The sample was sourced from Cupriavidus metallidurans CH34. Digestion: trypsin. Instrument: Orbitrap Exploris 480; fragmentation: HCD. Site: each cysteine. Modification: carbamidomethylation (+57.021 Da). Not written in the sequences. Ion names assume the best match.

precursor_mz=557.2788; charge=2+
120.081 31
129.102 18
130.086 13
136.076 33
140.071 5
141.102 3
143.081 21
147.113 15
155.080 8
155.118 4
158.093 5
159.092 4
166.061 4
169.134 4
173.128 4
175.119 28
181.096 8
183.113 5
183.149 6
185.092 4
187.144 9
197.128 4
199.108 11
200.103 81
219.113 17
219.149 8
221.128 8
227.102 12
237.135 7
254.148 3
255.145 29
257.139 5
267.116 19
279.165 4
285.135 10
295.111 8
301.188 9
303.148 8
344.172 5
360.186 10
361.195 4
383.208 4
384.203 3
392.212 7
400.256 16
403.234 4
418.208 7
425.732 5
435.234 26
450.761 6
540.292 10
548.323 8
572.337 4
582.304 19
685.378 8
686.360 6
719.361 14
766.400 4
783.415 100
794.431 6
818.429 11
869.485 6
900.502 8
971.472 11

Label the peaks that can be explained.
- 143.08: b2
- 158.09: y1-NH3
- 159.09: immonium W
- 175.12: y1
- 200.10: b3
- 344.17: y2-NH3
- 361.20: y2
- 383.21: y6-H2O^2
- 392.21: y6^2
- 540.29: y4-NH3
- 686.36: y5
- 783.42: y6
- 971.47: y8

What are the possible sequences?
AAGMPEPVWR
How sure: 99%

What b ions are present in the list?
b2 and b3.

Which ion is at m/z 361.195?
It is y2 at m/z 361.195: the last 2 residues (WR), charge 1+.